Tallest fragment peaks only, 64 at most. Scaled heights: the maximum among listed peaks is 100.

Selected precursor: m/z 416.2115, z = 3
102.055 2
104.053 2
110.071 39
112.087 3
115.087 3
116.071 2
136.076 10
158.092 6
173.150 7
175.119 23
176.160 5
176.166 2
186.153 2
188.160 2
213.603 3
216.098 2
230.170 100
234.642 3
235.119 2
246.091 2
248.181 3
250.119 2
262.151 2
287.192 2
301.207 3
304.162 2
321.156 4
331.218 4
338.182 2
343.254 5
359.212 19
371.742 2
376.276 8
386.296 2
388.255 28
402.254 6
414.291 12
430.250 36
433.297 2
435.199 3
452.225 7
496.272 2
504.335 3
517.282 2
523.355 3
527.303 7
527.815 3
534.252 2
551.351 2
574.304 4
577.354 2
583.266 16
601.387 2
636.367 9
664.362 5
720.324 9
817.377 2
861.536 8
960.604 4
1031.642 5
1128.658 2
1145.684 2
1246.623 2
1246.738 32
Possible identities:
1) (+229.16)-EAPHMNYR, 0.99
Theoretical neutral mass: 1245.6127 Da | Bond coverage: 7 of 7 | Protein match: RNA-binding protein 6 (RBM6, P78332) | Residues whose order the peaks leave open: none
Peak assignments:
175.119  y1
338.182  y2
452.225  y3
583.266  y4
720.324  y5
817.377  y6
359.212  b1
430.250  b2
527.303  b3
664.362  b4
158.092  y1-NH3
321.156  y2-NH3
435.199  y3-NH3
331.218  a1
402.254  a2
636.367  a4
1246.623  precursor
102.055  immonium E
104.053  immonium M
110.071  immonium H
112.087  immonium R-NH3
136.076  immonium Y
230.170  tag ion

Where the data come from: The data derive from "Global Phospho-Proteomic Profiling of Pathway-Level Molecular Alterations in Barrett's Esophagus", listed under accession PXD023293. Organism(s): Homo sapiens. Sample details: material: esophageal biopsy; multiplexed: Barrett's esophagus, paired adjacent normal and non-Barrett's control biopsies. Proteolysis was carried out with trypsin. Instrument = Q Exactive HF-X. Fragments with a clear isotope pattern were recalculated as singly charged ions.